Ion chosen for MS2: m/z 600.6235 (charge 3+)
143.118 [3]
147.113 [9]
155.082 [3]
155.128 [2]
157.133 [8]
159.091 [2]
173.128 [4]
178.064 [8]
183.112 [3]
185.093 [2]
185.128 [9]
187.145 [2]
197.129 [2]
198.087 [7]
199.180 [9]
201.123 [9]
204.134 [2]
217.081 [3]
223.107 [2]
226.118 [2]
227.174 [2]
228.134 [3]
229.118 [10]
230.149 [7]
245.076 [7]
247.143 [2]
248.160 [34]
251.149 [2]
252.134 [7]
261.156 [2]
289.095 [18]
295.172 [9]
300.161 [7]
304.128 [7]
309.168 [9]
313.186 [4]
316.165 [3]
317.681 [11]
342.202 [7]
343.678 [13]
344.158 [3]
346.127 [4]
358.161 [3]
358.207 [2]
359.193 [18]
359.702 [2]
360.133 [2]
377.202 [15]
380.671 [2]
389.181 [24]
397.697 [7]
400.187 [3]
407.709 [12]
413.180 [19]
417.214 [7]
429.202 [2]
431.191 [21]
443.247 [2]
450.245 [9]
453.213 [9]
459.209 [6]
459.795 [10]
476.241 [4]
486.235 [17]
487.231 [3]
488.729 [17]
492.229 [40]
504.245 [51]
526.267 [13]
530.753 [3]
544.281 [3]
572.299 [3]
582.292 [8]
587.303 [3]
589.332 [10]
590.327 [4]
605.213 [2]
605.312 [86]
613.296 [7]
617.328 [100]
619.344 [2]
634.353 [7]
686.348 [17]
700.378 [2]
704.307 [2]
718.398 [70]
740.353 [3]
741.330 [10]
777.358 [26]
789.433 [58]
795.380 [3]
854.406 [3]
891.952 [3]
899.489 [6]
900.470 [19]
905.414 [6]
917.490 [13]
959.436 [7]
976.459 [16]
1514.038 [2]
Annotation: y1 (147.113) | y2-H2O (230.149) | y2 (248.160) | int. QAI (313.186) | int. ILD (342.202) | int. DET (346.127) | int. LDE (358.161) | y3-H2O (359.193) | y6(2+) (359.702) | int. C(cam)QA (360.133) | y3 (377.202) | y8-H2O(2+) (450.245) | int. LDET (459.209) | y4 (492.229) | y9-NH3(2+) (530.753) | y5-H2O (587.303) | y5 (605.312) | y6 (718.398) | y7 (789.433) | y8-H2O (899.489) | y8-NH3 (900.470) | y8 (917.490)
ID: (ac)-M(ox)YGISLC(cam)QAILDETK
Confidence: 99%
Chemical formula: C77H126N18O27S2
Theoretical neutral mass: 1798.8481 Da
Precursor error: +0.3 ppm
Protein match: Annexin A1 (ANXA1, P04083)
Location: 318-332
Residues the ladder does not order: M1-C7

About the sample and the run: Taxon: Homo sapiens. Conditions of this sample: strain: U2OS; material: whole cell lysate; method: SILAC (light vs heavy arginine), Q Exactive Top10 DDA. Proteolytic enzyme: trypsin. Fragmentation | HCD.